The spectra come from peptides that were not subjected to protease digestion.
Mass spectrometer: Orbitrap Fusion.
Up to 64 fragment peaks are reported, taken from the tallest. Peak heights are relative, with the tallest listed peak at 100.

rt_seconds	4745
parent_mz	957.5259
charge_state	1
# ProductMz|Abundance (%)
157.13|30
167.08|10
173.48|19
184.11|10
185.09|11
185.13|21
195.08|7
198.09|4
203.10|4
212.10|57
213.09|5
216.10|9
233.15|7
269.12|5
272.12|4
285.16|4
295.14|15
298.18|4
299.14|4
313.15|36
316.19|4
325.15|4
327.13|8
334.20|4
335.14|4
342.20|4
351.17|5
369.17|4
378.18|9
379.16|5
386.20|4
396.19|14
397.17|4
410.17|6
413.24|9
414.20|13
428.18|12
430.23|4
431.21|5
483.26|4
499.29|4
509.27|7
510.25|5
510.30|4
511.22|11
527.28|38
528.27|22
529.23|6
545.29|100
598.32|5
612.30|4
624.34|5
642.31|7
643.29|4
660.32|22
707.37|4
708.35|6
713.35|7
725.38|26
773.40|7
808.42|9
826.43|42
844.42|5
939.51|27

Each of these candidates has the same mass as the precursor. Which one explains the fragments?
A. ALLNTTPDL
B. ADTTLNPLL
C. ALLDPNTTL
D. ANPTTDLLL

ALLDPNTTL, choice C. Matching b and y ions: 4 for A, 2 for B, 11 for C and 2 for D.

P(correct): 0.99
Interpreted peaks: 233.15 -> y2 | 334.20 -> y3 | 545.29 -> y5 | 660.32 -> y6 | 773.40 -> y7 | 185.13 -> b2 | 413.24 -> b4 | 510.30 -> b5 | 624.34 -> b6 | 725.38 -> b7 | 826.43 -> b8 | 316.19 -> y3-H2O | 430.23 -> y4-H2O | 431.21 -> y4-NH3 | 527.28 -> y5-H2O | 528.27 -> y5-NH3 | 642.31 -> y6-H2O | 643.29 -> y6-NH3 | 707.37 -> b7-H2O | 708.35 -> b7-NH3 | 808.42 -> b8-H2O | 157.13 -> a2 | 939.51 -> precursor-H2O | 184.11 -> int PN-CO | 185.09 -> int DP-CO | 198.09 -> int NT-H2O | 203.10 -> int TT | 212.10 -> int PN | 213.09 -> int DP | 216.10 -> int NT | 295.14 -> int PNT-H2O | 313.15 -> int PNT | 327.13 -> int DPN | 342.20 -> int LLD | 414.20 -> int PNTT | 428.18 -> int DPNT